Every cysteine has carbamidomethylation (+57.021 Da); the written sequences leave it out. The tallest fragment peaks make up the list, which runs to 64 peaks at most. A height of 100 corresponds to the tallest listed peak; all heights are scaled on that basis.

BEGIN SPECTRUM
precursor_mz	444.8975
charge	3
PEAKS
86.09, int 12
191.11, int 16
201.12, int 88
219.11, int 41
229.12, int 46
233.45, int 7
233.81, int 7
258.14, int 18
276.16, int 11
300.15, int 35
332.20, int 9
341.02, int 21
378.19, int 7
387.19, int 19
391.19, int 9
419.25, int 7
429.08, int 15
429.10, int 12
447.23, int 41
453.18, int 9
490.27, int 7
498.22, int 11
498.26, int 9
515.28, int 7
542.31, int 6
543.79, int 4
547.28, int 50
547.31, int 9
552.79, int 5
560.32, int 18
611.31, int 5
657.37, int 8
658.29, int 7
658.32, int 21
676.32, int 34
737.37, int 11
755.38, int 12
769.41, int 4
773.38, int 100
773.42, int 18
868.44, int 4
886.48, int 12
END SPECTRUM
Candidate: DIAFLPEGVDEK 0.99
Modified residues: none | Monoisotopic mass: 1331.6609 Da | Precursor mass error: +7.3 ppm | Backbone bonds with an ion: 8 of 11 | Measured neutral mass: 1331.671 Da | Order taken from the database: D1-I2, G8-V9, E11-K12
Explained peaks:
| m/z | ion |
|---|---|
| 201.12 | a2 |
| 229.12 | b2 |
| 276.16 | y2 |
| 300.15 | b3 |
| 378.19 | y7-18^2 |
| 387.19 | y7^2 |
| 391.19 | y3 |
| 447.23 | b4 |
| 542.31 | b5-18 |
| 543.79 | y10-18^2 |
| 547.28 | y5 |
| 552.79 | y10^2 |
| 560.32 | b5 |
| 657.37 | b6 |
| 658.32 | y6-18 |
| 676.32 | y6 |
| 755.38 | y7-18 |
| 773.38 | y7 |
| 868.44 | y8-18 |
| 886.48 | y8 |

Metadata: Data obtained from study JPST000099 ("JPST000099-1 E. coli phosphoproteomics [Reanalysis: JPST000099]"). This one is from Escherichia coli. Sample conditions: extract: phosphopeptide enrichment. Proteolysis: trypsin. Analysis was carried out on TripleTOF 5600.